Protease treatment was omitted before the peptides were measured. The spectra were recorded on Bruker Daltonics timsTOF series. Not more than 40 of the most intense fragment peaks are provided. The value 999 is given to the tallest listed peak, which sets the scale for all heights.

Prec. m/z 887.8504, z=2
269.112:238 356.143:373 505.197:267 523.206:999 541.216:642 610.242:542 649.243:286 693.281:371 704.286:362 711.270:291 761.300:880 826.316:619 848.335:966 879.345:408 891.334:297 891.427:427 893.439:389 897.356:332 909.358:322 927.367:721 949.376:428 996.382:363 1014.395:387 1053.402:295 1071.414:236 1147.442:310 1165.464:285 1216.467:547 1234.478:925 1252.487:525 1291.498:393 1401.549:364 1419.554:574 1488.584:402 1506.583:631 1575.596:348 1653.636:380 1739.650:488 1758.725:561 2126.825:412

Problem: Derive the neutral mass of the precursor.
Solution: A neutral mass of 1773.686 Da follows from (m/z − 1.00728) × 2.

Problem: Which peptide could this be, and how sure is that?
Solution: SGYSQSTDTSGYGQSSY (near certain, 99%)

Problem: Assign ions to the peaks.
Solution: 269.112 = y(2), 356.143 = y(3), 505.197 = b(5)-H2O, 523.206 = b(5), 541.216 = y(5), 610.242 = b(6), 693.281 = b(7)-H2O, 704.286 = y(6), 761.300 = y(7), 826.316 = b(8), 848.335 = y(8), 879.345 = precursor-NH3 2+, 909.358 = b(9)-H2O, 927.367 = b(9), 949.376 = y(9), 996.382 = b(10)-H2O, 1014.395 = b(10), 1053.402 = b(11)-H2O, 1071.414 = b(11), 1147.442 = y(11)-H2O, 1165.464 = y(11), 1216.467 = b(12)-H2O, 1234.478 = b(12), 1252.487 = y(12), 1291.498 = b(13), 1401.549 = b(14)-H2O, 1419.554 = b(14), 1488.584 = b(15)-H2O, 1506.583 = b(15), 1575.596 = b(16)-H2O

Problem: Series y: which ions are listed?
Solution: y2, y3, y5, y6, y7, y8, y9, y11 and y12.